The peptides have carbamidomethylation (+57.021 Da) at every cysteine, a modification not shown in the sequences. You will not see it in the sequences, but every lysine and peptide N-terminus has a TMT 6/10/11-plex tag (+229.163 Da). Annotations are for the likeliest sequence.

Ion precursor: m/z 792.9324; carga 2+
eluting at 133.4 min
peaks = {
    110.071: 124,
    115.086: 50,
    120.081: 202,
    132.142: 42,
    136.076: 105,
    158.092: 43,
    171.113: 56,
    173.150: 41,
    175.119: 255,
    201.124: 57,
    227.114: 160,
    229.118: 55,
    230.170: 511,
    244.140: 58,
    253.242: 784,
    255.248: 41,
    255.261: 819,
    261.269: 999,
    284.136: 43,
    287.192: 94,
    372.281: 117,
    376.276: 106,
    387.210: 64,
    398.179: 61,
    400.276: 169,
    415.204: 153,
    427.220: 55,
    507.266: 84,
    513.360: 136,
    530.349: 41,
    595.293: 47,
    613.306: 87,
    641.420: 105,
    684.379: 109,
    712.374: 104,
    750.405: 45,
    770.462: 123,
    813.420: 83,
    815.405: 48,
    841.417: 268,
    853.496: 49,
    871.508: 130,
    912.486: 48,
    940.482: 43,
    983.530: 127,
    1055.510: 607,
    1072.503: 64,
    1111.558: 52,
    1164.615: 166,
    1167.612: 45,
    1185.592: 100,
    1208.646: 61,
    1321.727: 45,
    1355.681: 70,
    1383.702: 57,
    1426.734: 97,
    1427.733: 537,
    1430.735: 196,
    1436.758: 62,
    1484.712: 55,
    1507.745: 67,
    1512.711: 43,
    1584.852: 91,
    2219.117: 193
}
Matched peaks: [(120.081, "imm(F)"), (136.076, "imm(Y)"), (158.092, "y1-NH3"), (175.119, "y1"), (230.170, "cleaved tag"), (287.192, "b1"), (372.281, "a2"), (400.276, "b2"), (513.360, "b3"), (641.420, "b4"), (770.462, "b5"), (815.405, "y6"), (853.496, "b6-H2O"), (871.508, "b6"), (1072.503, "y8"), (1185.592, "y9"), (1584.852, "p")]
Call: GLIQETFQTYR (confidence 99%)
Mods: only the fixed ones
Calculated mass: 1583.8510 Da
Mass error: -0.5 ppm
Matched intensity: 25%
Bond coverage: 7 of 10
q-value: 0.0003
Species: Mytilus galloprovincialis
Measured neutral mass: 1583.850 Da
Residues the ladder does not order: F7-Y10

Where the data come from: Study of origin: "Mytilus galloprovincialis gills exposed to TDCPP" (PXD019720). The sample was taken from Mytilus galloprovincialis. Sample conditions: run type: fraction series; material: gills; mixed conditions: control, solvent control (acetone) and TDCPP 10 µg/L at 7 and 28 days; extract: high pH reversed-phase peptide fraction; fraction: fraction 5. The enzyme used for digestion was trypsin. MS instrument: LTQ Orbitrap Elite.